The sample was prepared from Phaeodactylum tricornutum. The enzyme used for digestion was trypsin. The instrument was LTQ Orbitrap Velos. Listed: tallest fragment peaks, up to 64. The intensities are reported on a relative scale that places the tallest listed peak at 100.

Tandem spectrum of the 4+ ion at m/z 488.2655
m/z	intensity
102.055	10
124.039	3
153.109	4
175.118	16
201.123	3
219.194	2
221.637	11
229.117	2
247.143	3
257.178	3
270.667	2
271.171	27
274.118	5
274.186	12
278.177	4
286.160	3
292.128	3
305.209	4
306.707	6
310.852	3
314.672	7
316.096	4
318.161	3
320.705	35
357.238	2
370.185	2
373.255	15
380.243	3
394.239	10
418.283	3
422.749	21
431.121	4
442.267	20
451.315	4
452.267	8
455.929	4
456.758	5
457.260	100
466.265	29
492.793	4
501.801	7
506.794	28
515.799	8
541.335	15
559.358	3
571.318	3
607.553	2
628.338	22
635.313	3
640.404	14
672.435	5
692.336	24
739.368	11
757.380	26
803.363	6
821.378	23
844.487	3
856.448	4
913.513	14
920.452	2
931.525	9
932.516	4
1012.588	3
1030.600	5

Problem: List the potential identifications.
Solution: (itraq8)-HVVFGSVVEGM(ox)DVVR
Confidence: almost certain
Competing matches: none found

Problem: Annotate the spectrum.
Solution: 102.055 (Imm-E), 175.118 (y1), 201.123 (int(VE-CO)), 221.637 (b1²⁺), 229.117 (int(VE)), 247.143 (int(VF)), 271.171 (b2²⁺), 274.118 (int(FGS-H2O)), 274.186 (y2), 286.160 (y5-CH4SO²⁺), 292.128 (int(FGS)), 305.209 (intact tag), 318.161 (y5²⁺), 320.705 (b3²⁺), 373.255 (y3), 394.239 (b4²⁺), 422.749 (b5²⁺), 442.267 (b1), 457.260 (b6-H2O²⁺), 466.265 (b6²⁺), 506.794 (b7-H2O²⁺), 515.799 (b7²⁺), 541.335 (b2), 571.318 (y5-CH4SO), 628.338 (y6-CH4SO), 635.313 (y5), 640.404 (b3), 692.336 (y6), 757.380 (y7-CH4SO), 803.363 (y7-H2O), 821.378 (y7), 844.487 (b5), 856.448 (y8-CH4SO), 913.513 (b6-H2O), 920.452 (y8), 931.525 (b6), 1012.588 (b7-H2O), 1030.600 (b7)

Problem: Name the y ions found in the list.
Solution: y1, y2, y3, y5, y6, y7 and y8.

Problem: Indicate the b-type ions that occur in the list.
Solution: b1, b2, b3, b4, b5, b6 and b7.

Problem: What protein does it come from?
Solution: Peptidyl-prolyl cis-trans isomerase (PHATRDRAFT_43152, B7FQT3), residues 126 to 140.

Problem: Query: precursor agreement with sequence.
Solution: The m/z should be 488.2660 in theory, so the error is -0.9 ppm.